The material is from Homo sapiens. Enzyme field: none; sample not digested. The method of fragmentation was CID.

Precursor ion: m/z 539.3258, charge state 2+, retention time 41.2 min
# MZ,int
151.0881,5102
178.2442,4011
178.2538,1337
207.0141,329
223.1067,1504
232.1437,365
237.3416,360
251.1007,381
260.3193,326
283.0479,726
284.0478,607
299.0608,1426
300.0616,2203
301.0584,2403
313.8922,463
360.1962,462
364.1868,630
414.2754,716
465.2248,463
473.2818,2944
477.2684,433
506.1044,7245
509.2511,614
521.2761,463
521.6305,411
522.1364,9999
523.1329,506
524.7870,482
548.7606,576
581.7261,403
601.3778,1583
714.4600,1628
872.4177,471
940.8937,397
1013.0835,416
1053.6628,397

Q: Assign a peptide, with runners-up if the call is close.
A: SYILKLANR, probability 99%

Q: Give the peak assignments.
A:
a2 223.1067
b2 251.1007
y3 360.1962
b3 364.1868
y7^2 414.2754
y4 473.2818
b4 477.2684
y5 601.3778
y6 714.4600